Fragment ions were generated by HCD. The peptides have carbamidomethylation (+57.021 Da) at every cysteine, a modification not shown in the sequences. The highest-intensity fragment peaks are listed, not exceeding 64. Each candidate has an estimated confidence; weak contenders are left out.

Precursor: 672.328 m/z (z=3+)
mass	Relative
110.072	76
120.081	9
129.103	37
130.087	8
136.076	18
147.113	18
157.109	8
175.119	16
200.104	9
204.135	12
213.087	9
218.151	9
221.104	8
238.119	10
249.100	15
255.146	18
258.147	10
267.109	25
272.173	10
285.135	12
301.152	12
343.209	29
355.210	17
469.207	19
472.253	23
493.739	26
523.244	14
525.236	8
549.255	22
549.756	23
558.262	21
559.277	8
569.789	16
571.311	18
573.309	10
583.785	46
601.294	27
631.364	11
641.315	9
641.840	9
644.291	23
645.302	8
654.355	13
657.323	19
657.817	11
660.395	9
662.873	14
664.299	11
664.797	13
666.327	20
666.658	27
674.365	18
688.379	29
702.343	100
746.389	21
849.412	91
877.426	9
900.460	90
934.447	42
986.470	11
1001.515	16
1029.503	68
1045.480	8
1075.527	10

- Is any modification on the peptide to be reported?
  No, none to report.

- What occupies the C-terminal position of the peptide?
  Arginine [R].

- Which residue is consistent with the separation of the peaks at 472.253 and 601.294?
  The gap is 129.041, which matches glutamate (E), residue mass 129.043.

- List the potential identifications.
  #1 RPLGTYPDEHFTEEAPR (confidence 0.99)

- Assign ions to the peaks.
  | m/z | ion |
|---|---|
| 110.072 | immonium H |
| 120.081 | immonium F |
| 136.076 | immonium Y |
| 157.109 | y1-H2O |
| 175.119 | y1 |
| 213.087 | internal-PD |
| 249.100 | internal-EH-H2O |
| 255.146 | y2-NH3 |
| 267.109 | internal-EH |
| 272.173 | y2 |
| 285.135 | internal-HF |
| 301.152 | y5²⁺ |
| 343.209 | y3 |
| 472.253 | y4 |
| 493.739 | y8²⁺ |
| 549.255 | y9-H2O²⁺ |
| 549.756 | y9-H2O²⁺ iso1 |
| 558.262 | y9²⁺ |
| 583.785 | b10²⁺ |
| 601.294 | y5 |
| 657.323 | b11²⁺ |
| 664.299 | y11²⁺ |
| 664.797 | y11²⁺ iso1 |
| 666.327 | prec-H2O³⁺ |
| 666.658 | prec-NH3³⁺ |
| 688.379 | b6 |
| 702.343 | y6 |
| 849.412 | y7 |
| 900.460 | b8 |
| 986.470 | y8 |
| 1029.503 | b9 |

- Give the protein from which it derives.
  Polyunsaturated fatty acid lipoxygenase ALOX15B (ALOX15B, O15296), residues 618 to 634; the same sequence is also encoded elsewhere (other genes: 1).